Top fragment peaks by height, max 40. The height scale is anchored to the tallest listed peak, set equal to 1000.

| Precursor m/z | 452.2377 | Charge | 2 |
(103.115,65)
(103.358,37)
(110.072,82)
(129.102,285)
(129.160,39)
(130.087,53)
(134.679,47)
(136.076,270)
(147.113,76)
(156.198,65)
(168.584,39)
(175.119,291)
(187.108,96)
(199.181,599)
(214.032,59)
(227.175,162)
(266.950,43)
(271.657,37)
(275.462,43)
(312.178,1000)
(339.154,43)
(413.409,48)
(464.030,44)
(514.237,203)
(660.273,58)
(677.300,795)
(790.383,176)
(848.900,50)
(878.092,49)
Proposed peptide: IIYSDHR
Estimated confidence: 0.98
Calculated monoisotopic mass: 902.4610 Da | Mass error: -0.2 ppm | Share of listed intensity explained: 76% | Cleavages seen: 5 of 6 | From protein: Adenosine deaminase 2 (ADA2, Q9NZK5) | Protein positions: 288-294 | Taxon: Homo sapiens | Neutral mass: 902.461 Da | Order taken from the database: S4-D5
Explained peaks: 175.119 (y1); 312.178 (y2); 514.237 (y4); 677.300 (y5); 339.154 (y5++); 790.383 (y6); 227.175 (b2); 660.273 (y5-NH3); 199.181 (a2); 110.072 (Imm-H); 136.076 (Imm-Y)

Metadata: The sample was obtained from Homo sapiens. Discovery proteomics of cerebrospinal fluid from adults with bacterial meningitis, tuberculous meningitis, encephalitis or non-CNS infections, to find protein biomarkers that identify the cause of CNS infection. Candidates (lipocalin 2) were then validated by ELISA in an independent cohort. Sample conditions: material: cerebrospinal fluid. Digestion was done with trypsin. These spectra were measured on Q Exactive HF.